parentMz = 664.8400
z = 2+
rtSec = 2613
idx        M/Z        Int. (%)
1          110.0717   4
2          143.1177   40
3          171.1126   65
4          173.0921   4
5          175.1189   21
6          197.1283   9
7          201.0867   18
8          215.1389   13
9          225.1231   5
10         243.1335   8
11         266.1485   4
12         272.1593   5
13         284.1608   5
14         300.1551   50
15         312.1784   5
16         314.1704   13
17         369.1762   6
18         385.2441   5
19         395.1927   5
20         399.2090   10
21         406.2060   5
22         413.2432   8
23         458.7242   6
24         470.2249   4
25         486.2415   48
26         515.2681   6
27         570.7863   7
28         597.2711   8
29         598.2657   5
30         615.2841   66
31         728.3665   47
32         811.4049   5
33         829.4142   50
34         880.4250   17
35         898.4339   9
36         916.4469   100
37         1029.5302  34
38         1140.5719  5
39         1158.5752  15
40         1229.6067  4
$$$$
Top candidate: VAELSTIESSHR
Assignment confidence: 0.99
Modified residues: none
Elemental formula: C55H93N17O21
Calculated mass: 1327.6732 Da
Bonds covered: 11 of 11
Protein: Dynein axonemal intermediate chain 2 (DNAI2, Q9GZS0)
Taxon: Homo sapiens
Measured neutral mass: 1327.665 Da
Marked peaks:
m/z 916.4469: y8
m/z 615.2841: y5
m/z 171.1126: b2
m/z 829.4142: y7
m/z 300.1551: b3
m/z 486.2415: y4
m/z 728.3665: y6
m/z 143.1177: a2
m/z 1029.5302: y9
m/z 175.1189: y1
m/z 201.0867: internal AE
m/z 1158.5752: y10
m/z 314.1704: internal AEL
m/z 215.1389: internal TI
m/z 399.2090: y3
m/z 898.4339: y8-H2O
m/z 197.1283: internal TI-H2O
m/z 243.1335: internal EL
m/z 413.2432: b4
m/z 597.2711: y5-H2O
m/z 570.7863: y10-H2O++
m/z 458.7242: y8++
m/z 515.2681: y9++
m/z 272.1593: a3
m/z 385.2441: a4
m/z 225.1231: internal EL-H2O
m/z 312.1784: y2
m/z 1140.5719: y10-H2O
m/z 406.2060: y7-H2O++
m/z 811.4049: y7-H2O
m/z 173.0921: internal AE-CO
m/z 1229.6067: y11
m/z 110.0717: imm(H)

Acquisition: Organism: Homo sapiens. The method of fragmentation was HCD.